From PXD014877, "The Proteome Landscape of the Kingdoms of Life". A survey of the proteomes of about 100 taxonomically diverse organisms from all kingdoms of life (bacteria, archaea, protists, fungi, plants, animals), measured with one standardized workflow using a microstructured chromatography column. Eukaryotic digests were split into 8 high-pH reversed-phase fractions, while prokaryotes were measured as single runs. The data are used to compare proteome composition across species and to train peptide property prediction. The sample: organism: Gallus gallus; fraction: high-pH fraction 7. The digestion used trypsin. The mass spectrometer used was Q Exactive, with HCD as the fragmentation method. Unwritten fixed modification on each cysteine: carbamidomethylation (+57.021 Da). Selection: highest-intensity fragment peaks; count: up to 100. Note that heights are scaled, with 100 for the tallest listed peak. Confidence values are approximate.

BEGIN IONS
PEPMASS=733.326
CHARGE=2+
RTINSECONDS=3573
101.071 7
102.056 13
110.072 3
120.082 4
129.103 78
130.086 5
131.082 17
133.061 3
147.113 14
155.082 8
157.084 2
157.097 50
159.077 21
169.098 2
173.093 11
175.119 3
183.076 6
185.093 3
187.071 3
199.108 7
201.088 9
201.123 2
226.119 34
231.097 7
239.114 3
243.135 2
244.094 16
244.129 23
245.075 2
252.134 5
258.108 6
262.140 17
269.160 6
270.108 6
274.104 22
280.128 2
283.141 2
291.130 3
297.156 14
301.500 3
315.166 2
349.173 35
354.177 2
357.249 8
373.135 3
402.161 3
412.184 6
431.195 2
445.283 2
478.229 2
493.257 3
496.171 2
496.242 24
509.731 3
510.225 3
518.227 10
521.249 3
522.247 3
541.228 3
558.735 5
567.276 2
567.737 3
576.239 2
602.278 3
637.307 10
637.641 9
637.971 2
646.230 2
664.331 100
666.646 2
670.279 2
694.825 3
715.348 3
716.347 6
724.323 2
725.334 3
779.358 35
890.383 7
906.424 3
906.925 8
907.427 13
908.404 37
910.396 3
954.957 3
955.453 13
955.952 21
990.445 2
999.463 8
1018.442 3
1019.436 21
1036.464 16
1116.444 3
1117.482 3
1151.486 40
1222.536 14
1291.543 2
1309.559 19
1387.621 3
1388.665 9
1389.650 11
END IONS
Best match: GVSADQEDPAFSDK [99%]
Elemental formula: C61H92N16O26
Share of listed intensity explained: 73%
Backbone bonds with an ion: 12 of 13
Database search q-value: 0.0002
Taxon: Gallus gallus
Neutral mass: 1464.637 Da
Explained peaks: Q immonium = 101.071, E immonium = 102.056, F immonium = 120.082, a2 = 129.103, y1-NH3 = 130.086, internal-SA-CO = 131.082, y1 = 147.113, b2 = 157.097, internal-SA = 159.077, internal-PA = 169.098, internal-AD = 187.071, b3-H2O = 226.119, internal-DQ = 244.094, b3 = 244.129, internal-ED = 245.075, internal-QE = 258.108, y2 = 262.140, internal-SAD = 274.104, b4-H2O = 297.156, b4 = 315.166, y3 = 349.173, internal-DQE = 373.135, internal-SADQ = 402.161, b5-H2O = 412.184, internal-DPAF = 431.195, y4-H2O = 478.229, y4 = 496.242, y9-H2O^2 = 509.731, y9-NH3^2 = 510.225, internal-PAFSD = 518.227, b6-NH3 = 541.228, y5 = 567.276, y10-NH3^2 = 567.737, y6 = 664.331, precursor-H2O^2 = 724.323, y7 = 779.358, y8-H2O = 890.383, y8 = 908.404, y9-H2O = 1018.442, y9-NH3 = 1019.436, y9 = 1036.464, b11 = 1117.482, y10 = 1151.486, y11 = 1222.536, y12-H2O = 1291.543, y12 = 1309.559